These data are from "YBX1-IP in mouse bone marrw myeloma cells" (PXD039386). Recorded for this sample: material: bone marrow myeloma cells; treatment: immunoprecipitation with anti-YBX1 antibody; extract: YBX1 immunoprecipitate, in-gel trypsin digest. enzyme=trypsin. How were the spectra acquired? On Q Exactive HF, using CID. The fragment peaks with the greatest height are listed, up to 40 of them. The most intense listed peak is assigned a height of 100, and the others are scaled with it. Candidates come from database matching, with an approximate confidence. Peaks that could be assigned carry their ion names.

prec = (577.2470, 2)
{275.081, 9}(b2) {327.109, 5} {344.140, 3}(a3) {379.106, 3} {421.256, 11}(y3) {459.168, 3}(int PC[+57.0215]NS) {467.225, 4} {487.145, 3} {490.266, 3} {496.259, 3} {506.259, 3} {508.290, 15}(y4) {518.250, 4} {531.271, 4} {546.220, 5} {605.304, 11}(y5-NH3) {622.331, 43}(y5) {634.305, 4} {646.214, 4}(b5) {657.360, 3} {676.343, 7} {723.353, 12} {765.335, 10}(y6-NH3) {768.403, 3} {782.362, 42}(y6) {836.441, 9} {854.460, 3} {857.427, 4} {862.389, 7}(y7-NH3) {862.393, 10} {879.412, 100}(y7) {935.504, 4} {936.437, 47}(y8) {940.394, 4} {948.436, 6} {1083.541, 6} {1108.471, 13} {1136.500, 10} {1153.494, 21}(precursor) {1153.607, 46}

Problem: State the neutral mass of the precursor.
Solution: Mass (neutral) 1152.479 Da, computed as (m/z − 1.00728) × 2.

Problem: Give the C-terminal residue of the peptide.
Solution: Arginine (R)

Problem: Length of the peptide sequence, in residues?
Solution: 9 residues long.

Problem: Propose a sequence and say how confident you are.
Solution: [+57.0215]-C[+57.0215]GPC[+57.0215]NSFVR
Conf.: 90%

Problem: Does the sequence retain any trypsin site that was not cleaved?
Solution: None were missed.

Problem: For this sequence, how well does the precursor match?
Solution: The expected m/z is 577.2475, making the error -0.9 ppm.